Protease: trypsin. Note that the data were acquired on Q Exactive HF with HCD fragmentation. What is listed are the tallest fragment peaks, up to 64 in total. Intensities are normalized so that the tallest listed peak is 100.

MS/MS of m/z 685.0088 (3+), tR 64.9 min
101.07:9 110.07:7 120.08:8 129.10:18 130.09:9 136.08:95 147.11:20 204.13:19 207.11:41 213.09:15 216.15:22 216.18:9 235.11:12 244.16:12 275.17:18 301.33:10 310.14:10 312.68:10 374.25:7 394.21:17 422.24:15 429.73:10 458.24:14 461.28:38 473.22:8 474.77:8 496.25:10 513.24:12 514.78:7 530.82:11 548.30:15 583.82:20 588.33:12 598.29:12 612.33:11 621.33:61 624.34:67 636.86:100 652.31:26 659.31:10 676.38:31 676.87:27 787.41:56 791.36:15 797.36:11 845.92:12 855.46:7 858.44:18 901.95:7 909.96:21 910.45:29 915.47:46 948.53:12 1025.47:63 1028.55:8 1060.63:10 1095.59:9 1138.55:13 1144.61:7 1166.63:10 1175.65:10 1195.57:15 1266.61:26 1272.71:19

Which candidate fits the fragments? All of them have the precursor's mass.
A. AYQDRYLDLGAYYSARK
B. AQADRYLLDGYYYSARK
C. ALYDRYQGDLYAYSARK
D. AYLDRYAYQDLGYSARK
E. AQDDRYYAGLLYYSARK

(A)
The number of matched b and y ions is 23 for A, 8 for B, 10 for C, 7 for D and 8 for E.

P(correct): 99%
Peak assignments: 101.07 is immonium Q | 129.10 is y1-H2O | 130.09 is y1-NH3 | 136.08 is immonium Y | 147.11 is y1 | 207.11 is a2 | 235.11 is b2 | 312.68 is y5^2+ | 374.25 is y3 | 394.21 is y6^2+ | 429.73 is y7^2+ | 458.24 is y8^2+ | 461.28 is y4 | 513.24 is b8^2+ | 514.78 is y9^2+ | 598.29 is b10^2+ | 624.34 is y5 | 787.41 is y6 | 797.36 is b6 | 845.92 is y14^2+ | 858.44 is y7 | 909.96 is y15^2+ | 910.45 is y15^2+ 13C | 915.47 is y8 | 1025.47 is b8 | 1028.55 is y9 | 1138.55 is b9 | 1195.57 is b10 | 1266.61 is b11